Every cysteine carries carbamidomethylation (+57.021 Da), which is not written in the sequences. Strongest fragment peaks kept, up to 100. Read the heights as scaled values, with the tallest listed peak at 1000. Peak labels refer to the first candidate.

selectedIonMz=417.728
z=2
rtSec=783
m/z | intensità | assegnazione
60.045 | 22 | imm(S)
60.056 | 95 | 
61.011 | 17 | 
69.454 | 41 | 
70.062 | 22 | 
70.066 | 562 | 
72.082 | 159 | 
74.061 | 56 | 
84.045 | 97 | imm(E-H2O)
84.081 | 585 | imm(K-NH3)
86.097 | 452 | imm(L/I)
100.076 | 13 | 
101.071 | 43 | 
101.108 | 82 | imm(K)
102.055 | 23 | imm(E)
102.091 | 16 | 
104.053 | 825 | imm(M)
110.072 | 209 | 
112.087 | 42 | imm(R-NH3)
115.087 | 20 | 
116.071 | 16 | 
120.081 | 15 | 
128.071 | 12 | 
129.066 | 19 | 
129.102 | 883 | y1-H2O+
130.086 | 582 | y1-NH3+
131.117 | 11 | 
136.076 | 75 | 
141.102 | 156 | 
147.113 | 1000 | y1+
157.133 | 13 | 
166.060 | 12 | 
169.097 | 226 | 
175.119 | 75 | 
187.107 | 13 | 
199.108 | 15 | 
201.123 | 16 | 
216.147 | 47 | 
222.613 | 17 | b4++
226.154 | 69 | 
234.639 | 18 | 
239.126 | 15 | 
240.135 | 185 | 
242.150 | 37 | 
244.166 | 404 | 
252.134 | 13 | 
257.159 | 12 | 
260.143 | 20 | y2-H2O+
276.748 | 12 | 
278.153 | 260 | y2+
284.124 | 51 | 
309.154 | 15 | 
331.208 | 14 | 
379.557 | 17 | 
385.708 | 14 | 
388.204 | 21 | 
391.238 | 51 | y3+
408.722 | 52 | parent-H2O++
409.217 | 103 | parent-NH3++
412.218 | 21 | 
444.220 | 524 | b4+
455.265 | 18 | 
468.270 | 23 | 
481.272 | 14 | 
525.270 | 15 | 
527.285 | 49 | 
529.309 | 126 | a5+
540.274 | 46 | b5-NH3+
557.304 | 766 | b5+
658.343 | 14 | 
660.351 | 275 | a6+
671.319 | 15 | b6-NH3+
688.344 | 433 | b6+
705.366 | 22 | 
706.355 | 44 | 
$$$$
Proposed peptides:
1) RASELMK	0.65
Measured neutral mass: 833.441 Da

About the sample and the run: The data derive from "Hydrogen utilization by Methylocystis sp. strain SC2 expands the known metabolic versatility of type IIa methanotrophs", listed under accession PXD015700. Material from Methylocystis hydrogenophila was analysed. The proteins underwent trypsin digestion. Instrument of acquisition: Q Exactive.